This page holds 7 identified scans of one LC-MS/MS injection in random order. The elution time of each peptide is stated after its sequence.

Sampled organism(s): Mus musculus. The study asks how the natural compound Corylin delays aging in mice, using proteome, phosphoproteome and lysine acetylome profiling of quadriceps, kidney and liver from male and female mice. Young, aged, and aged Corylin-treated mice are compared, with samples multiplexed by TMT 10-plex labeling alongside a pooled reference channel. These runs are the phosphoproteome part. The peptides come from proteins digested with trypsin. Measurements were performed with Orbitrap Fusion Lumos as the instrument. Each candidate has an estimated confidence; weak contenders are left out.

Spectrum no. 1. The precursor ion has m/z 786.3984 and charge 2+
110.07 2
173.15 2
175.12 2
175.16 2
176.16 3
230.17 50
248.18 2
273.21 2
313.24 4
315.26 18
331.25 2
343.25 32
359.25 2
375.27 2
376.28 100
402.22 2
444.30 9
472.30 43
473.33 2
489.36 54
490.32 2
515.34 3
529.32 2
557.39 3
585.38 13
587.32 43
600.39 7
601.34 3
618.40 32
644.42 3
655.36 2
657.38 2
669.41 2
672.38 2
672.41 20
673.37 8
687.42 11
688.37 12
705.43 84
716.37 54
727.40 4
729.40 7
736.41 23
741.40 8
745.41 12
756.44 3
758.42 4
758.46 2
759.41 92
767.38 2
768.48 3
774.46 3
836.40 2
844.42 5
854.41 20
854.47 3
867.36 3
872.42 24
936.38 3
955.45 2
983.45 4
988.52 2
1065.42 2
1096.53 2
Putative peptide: (+229.16)-LEDEC(+47.98)SELK(+229.16)
Confidence in the match: 90%
Assigned peaks: cleaved tag = 230.17, a1 = 315.26, b1 = 343.25, y1-NH3 = 359.25, y1 = 376.28, a2 = 444.30, b2 = 472.30, y2 = 489.36, b3 = 587.32, y3-H2O = 600.39, y3 = 618.40, y4-H2O = 687.42, a4 = 688.37, y4 = 705.43, b4 = 716.37, b5 = 867.36, b6-H2O = 936.38, b7-H2O = 1065.42
Eluted at 44.2 min

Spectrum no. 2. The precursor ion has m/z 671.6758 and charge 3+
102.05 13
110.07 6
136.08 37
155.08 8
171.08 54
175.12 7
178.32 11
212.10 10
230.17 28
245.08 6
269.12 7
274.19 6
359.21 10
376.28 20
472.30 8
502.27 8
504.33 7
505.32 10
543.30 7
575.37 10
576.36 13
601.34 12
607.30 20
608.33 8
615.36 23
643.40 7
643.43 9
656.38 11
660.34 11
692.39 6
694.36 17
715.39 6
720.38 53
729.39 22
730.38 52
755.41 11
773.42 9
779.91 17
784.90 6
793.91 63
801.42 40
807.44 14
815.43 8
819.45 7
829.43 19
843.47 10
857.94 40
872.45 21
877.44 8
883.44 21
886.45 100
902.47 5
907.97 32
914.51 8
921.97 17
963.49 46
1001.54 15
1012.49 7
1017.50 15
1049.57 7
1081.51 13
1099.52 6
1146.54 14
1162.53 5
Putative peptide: (+229.16)-M(+15.99)TELYQ(+0.98)SLADLNNVR
Confidence in the match: 99%
Assigned peaks: Imm-E = 102.05, Imm-Y = 136.08, y1 = 175.12, cleaved tag = 230.17, y2 = 274.19, y4 = 502.27, b3-CH4SO = 543.30, b3 = 607.30, y5 = 615.36, b4-CH4SO = 656.38, a4 = 692.39, b4 = 720.38, y6 = 730.38, y7 = 801.42, b5-CH4SO = 819.45, b5 = 883.44, y8 = 914.51, y9 = 1001.54, b6 = 1012.49, b7-H2O = 1081.51, b7 = 1099.52
Eluted at 67.8 min

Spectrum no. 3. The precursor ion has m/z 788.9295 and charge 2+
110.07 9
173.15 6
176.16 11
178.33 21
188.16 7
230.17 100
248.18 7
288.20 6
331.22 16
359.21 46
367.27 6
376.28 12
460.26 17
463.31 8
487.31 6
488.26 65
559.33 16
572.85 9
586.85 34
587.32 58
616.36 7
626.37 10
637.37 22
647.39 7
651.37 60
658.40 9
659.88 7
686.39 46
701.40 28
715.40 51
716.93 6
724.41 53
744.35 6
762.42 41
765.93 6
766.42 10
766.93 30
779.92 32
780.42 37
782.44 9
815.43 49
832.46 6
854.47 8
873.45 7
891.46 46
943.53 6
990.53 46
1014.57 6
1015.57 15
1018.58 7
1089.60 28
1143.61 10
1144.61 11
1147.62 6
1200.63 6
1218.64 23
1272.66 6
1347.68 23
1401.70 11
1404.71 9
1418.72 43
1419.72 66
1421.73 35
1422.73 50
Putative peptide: (+229.16)-EEVVQ(+0.98)K(+229.16)EQE
Confidence in the match: 99%
Assigned peaks: cleaved tag = 230.17, a1 = 331.22, b1 = 359.21, a2 = 460.26, int. Q(+0.98)K(+229.16) = 487.31, b2 = 488.26, a3 = 559.33, b6++ = 586.85, b3 = 587.32, b7++ = 651.37, a4 = 658.40, b4 = 686.39, b8++ = 715.40, y4 = 762.42, prec-H2O++ = 779.92, prec-NH3++ = 780.42, b5 = 815.43, y5-H2O = 873.45, y5 = 891.46, y6 = 990.53, y7 = 1089.60, y8-H2O = 1200.63, y8 = 1218.64
Eluted at 30.8 min

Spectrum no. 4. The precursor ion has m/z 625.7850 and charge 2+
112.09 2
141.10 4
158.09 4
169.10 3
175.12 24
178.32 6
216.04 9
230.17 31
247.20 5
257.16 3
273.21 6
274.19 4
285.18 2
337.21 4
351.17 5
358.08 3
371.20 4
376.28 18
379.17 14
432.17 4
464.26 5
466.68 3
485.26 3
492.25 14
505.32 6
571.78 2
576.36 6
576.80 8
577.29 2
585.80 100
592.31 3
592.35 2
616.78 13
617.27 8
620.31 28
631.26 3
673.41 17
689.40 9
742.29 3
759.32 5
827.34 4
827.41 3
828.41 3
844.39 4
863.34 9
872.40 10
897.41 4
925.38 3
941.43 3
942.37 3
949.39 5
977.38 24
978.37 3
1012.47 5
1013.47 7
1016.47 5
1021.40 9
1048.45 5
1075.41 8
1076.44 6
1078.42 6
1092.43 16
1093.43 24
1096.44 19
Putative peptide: (+229.16)-C(+45.99)IQY(+79.97)NVR
Confidence in the match: 99%
Assigned peaks: Imm-R-NH3 = 112.09, y1-NH3 = 158.09, y1 = 175.12, Imm-Y(ph) = 216.04, cleaved tag = 230.17, y2-NH3 = 257.16, y2 = 274.19, a1 = 351.17, y3-NH3 = 371.20, b1 = 379.17, a2 = 464.26, b2 = 492.25, prec-H3PO4++ = 576.80, a3 = 592.31, prec-H2O++ = 616.78, prec-NH3++ = 617.27, b3 = 620.31, y4 = 631.26, y5-NH3 = 742.29, y5 = 759.32, b4 = 863.34, y6 = 872.40, a5 = 949.39, b5 = 977.38, a6 = 1048.45, b6 = 1076.44
Eluted at 39.6 min

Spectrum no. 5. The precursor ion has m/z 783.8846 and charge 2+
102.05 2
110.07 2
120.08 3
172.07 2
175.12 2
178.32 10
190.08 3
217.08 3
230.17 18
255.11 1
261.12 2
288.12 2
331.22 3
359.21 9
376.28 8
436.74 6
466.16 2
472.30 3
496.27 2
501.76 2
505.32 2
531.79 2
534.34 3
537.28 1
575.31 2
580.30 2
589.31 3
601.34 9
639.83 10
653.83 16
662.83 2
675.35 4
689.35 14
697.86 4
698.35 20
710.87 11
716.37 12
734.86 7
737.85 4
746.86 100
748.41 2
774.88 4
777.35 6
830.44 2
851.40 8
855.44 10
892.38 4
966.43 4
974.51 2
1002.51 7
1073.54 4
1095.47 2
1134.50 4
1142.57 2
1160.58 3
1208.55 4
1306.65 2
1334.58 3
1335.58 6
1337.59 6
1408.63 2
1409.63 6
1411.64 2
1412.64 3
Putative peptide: (+229.16)-ELEDRFASEANG
Confidence in the match: 99%
Assigned peaks: Imm-E = 102.05, Imm-F = 120.08, y2-H2O = 172.07, y2 = 190.08, cleaved tag = 230.17, y3 = 261.12, int. ASE = 288.12, a1 = 331.22, b1 = 359.21, b2 = 472.30, b6-NH3++ = 501.76, b7-NH3++ = 537.28, b8-H2O++ = 580.30, b8++ = 589.31, b3 = 601.34, b9++ = 653.83, b10++ = 689.35, b4-H2O = 698.35, b4 = 716.37, b11-NH3++ = 737.85, prec-H2O++ = 774.88, y8 = 851.40, b5-NH3 = 855.44, y9 = 966.43, b6-NH3 = 1002.51, b7-NH3 = 1073.54, y10 = 1095.47, b8-NH3 = 1160.58, y11 = 1208.55, b9 = 1306.65
Eluted at 41.5 min

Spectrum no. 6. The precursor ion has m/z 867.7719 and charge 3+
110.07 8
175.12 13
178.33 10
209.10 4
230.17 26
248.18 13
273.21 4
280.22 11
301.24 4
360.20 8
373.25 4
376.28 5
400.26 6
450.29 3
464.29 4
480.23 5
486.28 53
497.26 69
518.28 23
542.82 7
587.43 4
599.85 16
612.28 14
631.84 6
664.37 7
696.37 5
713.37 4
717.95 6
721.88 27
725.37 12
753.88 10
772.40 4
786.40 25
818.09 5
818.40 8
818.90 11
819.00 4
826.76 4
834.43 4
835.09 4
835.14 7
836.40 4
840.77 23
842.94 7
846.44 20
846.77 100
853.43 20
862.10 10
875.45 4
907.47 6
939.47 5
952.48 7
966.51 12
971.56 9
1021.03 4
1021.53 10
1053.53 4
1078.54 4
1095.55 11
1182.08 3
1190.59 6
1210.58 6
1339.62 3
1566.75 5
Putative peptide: (+229.16)-K(+229.16)MEGDLNEMEIQLN(+0.98)HANR
Confidence in the match: 99%
Assigned peaks: Imm-H = 110.07, y1 = 175.12, cleaved tag = 230.17, y3 = 360.20, y4-NH3 = 480.23, y4 = 497.26, b1 = 587.43, y5 = 612.28, y6 = 725.37, y7-NH3 = 836.40, y7 = 853.43, prec-NH3+++ = 862.10, y8 = 966.51, y9 = 1095.55
Eluted at 39.2 min

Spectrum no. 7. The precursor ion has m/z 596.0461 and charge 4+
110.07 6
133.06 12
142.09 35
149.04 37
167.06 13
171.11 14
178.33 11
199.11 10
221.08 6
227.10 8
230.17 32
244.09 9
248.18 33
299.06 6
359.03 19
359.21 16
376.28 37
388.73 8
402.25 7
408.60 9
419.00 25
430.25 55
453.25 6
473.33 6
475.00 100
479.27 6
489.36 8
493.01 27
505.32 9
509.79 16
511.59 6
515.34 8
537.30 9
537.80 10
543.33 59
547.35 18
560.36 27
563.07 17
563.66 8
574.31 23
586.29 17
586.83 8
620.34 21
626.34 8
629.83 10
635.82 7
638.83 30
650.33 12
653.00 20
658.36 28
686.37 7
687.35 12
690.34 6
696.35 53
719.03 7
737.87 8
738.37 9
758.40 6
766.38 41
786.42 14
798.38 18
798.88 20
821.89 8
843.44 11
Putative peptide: (+229.16)-EAIN(+0.98)QGM(+15.99)DEELERDEK(+229.16)
Confidence in the match: 90%
Runners-up: (+229.16)-EAINQ(+0.98)GM(+15.99)DEELERDEK(+229.16) (5%)
Same sequence; the site is what is uncertain.
Assigned peaks, assuming the first: cleaved tag = 230.17, b1 = 359.21, y1 = 376.28, y4++ = 388.73, a2 = 402.25, b2 = 430.25, y5++ = 453.25, y2 = 505.32, y6++ = 509.79, a3 = 515.34, b3 = 543.33, y7++ = 574.31, y3 = 620.34, y8-H2O++ = 629.83, y8++ = 638.83, b4 = 658.36, y9++ = 696.35, y11-CH4SO++ = 766.38, b5 = 786.42, y11++ = 798.38, y11++ isotope = 798.88, b6 = 843.44
Eluted at 36.8 min